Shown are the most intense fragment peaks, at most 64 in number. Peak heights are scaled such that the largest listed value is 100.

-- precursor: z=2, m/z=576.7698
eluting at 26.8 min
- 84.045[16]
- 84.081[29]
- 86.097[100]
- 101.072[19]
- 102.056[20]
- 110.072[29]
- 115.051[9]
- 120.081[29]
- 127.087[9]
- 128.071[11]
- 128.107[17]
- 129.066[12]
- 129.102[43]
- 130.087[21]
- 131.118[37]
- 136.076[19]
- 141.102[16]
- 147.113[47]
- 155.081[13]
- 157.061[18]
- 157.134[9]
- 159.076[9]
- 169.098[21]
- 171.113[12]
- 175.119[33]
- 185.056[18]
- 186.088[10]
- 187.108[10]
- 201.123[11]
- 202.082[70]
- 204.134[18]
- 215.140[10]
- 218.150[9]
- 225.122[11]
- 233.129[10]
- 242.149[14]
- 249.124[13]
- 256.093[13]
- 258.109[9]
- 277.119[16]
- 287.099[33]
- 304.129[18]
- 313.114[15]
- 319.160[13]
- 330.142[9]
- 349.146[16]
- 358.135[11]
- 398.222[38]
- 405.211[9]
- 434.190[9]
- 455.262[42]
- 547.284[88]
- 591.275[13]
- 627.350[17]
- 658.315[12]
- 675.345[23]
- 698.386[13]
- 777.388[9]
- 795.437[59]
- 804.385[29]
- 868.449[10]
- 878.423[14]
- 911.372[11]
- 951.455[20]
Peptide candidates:
1. SNFEQPTSSR | 99%
Modified residues: none; Intensity explained: 28%; Source protein: THO complex subunit 2 (CELE_T21B10.3, Q22624); Location: 945-954
Peak annotations: 175.119 = y1, 547.284 = y5, 675.345 = y6, 804.385 = y7, 951.455 = y8, 202.082 = b2, 658.315 = y6-NH3, 185.056 = b2-NH3, 84.045 = Imm-E-H2O, 101.072 = Imm-Q, 102.056 = Imm-E, 120.081 = Imm-F

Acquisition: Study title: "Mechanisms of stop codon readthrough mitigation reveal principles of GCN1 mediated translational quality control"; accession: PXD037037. The study's record names Caenorhabditis elegans and Homo sapiens. Digested with trypsin. Fragmentation by HCD; spectra measured on Q Exactive HF.